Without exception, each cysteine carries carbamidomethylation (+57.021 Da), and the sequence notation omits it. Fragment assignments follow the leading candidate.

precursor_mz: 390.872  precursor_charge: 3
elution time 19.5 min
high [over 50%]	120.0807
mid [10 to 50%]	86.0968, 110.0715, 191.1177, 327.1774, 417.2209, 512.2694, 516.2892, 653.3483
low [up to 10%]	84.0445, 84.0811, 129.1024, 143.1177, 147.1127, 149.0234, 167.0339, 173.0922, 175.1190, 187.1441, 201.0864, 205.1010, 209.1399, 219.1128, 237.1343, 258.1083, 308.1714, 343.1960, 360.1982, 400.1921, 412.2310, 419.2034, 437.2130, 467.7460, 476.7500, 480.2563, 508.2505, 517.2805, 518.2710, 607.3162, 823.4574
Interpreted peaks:
- 84.04: immonium E-H2O
- 86.10: immonium L/I
- 110.07: immonium H
- 175.12: y(1)
- 187.14: a(2)
- 419.20: y(3)
Putative peptide: TIGLTEHM[+15.9949]PR (very weak)

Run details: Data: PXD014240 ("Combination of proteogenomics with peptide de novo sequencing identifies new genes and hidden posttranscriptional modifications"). Organism: Sordaria macrospora. Conditions of this sample: strain: R19027 (wild type); genotype: wild type; genome: PRJNA391581; material: mycelium; time: 7 days; medium: BMM liquid medium; method: trypsin digestion, pH 8. For digestion, trypsin was used.